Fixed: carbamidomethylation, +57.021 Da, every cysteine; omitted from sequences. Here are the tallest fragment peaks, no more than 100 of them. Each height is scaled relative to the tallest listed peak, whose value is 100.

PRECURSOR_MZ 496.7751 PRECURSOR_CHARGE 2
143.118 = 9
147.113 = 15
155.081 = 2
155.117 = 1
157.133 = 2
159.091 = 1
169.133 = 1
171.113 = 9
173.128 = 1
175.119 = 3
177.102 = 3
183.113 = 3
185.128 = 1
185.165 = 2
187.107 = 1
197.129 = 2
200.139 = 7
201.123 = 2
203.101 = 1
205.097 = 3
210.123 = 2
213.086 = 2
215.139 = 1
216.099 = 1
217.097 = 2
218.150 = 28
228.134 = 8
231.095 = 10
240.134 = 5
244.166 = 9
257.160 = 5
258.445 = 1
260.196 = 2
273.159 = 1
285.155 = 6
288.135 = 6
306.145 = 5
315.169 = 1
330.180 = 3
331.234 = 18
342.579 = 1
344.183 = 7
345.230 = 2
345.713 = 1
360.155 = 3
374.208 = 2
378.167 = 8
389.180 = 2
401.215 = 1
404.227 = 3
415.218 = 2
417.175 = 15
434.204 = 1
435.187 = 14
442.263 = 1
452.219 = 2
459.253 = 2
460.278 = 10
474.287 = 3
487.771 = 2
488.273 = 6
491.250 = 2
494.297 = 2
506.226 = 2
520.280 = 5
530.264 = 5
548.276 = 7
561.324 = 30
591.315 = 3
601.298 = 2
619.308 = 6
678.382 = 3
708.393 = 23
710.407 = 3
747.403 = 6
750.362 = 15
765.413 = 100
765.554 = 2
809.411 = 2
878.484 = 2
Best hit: GGLGFTEIAK
Estimated probability: 99%
PTMs: none
Molecular formula: C45H73N11O14
Calculated mass: 991.5338 Da
Precursor error: +1.8 ppm
Bond coverage: 7 of 9
Protein: Putative hydrolase (Bd0963, Q6MP97)
Stretches of unproven order: G1-L3
Peak identities: 143.118: internal-GL-28; 147.113: y1; 157.133: internal-IA-28; 171.113: internal-GL; 177.102: internal-GF-28; 185.128: internal-IA; 200.139: a3; 201.123: y2-17; 203.101: internal-TE-28; 205.097: internal-GF; 210.123: b3-18; 213.086: internal-TE-18; 218.150: y2; 228.134: b3; 231.095: internal-TE; 257.160: a4; 285.155: b4; 288.135: internal-GFT-18; 306.145: internal-GFT; 331.234: y3; 344.183: internal-TEI; 360.155: internal-FTE-18; 374.208: y7-18(2+); 378.167: internal-FTE; 415.218: internal-TEIA; 435.187: internal-GFTE; 442.263: y4-18; 459.253: y9-18(2+); 460.278: y4; 487.771: parent-18(2+); 491.250: internal-FTEI; 561.324: y5; 708.393: y6; 747.403: y7-18; 765.413: y7

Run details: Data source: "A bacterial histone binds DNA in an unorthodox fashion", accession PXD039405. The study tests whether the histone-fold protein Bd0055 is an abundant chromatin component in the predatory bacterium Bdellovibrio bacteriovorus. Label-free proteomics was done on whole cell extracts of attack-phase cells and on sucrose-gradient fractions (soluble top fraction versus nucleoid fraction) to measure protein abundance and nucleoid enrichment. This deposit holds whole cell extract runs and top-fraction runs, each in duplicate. Conditions of this sample: organism: Bdellovibrio bacteriovorus; material: cells; extract: whole cell extract; method: Q Exactive, HCD, 120 min gradient. The digest was prepared with trypsin. The spectra were recorded with HCD fragmentation.